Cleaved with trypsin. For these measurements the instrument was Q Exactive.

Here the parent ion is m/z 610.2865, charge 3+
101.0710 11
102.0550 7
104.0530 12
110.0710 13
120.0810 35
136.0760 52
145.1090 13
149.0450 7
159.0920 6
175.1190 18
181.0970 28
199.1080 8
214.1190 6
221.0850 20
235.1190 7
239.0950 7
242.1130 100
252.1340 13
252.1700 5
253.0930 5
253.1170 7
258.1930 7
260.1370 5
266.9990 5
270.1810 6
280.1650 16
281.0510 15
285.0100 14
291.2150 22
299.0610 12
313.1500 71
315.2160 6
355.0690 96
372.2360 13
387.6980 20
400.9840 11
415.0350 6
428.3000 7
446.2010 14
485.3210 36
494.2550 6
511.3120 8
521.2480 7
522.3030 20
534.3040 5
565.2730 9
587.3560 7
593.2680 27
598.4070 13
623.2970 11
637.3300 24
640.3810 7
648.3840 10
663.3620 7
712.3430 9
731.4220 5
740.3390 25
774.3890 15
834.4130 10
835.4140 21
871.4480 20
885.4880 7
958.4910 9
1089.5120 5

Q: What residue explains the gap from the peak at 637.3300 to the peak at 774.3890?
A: Difference 137.0590, in line with histidine (H) (residue mass 137.0589).

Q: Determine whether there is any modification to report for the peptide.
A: The answer is yes: an iTRAQ 4-plex tag on the N-terminus and deamidation on N1.

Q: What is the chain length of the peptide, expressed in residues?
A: Residue count: 14.

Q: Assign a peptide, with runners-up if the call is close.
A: (+144.10)-N(+0.98)GEFFMSPHDFVTR (99%)

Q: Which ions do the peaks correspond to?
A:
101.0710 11 ?
102.0550 7 immonium E
104.0530 12 immonium M
110.0710 13 immonium H
120.0810 35 immonium F
136.0760 52 ?
145.1090 13 intact tag
149.0450 7 ?
159.0920 6 ?
175.1190 18 y1
181.0970 28 ?
199.1080 8 ?
214.1190 6 ?
221.0850 20 ?
235.1190 7 ?
239.0950 7 ?
242.1130 100 ?
252.1340 13 ?
252.1700 5 ?
253.0930 5 ?
253.1170 7 ?
258.1930 7 ?
260.1370 5 b1
266.9990 5 ?
270.1810 6 ?
280.1650 16 ?
281.0510 15 ?
285.0100 14 ?
291.2150 22 ?
299.0610 12 ?
313.1500 71 ?
315.2160 6 ?
355.0690 96 ?
372.2360 13 ?
387.6980 20 y6^2
400.9840 11 ?
415.0350 6 ?
428.3000 7 ?
446.2010 14 b3
485.3210 36 ?
494.2550 6 ?
511.3120 8 ?
521.2480 7 ?
522.3030 20 y4
534.3040 5 ?
565.2730 9 a4
587.3560 7 ?
593.2680 27 b4
598.4070 13 ?
623.2970 11 ?
637.3300 24 y5
640.3810 7 ?
648.3840 10 ?
663.3620 7 ?
712.3430 9 a5
731.4220 5 ?
740.3390 25 b5
774.3890 15 y6
834.4130 10 ?
835.4140 21 ?
871.4480 20 y7
885.4880 7 ?
958.4910 9 ?
1089.5120 5 y9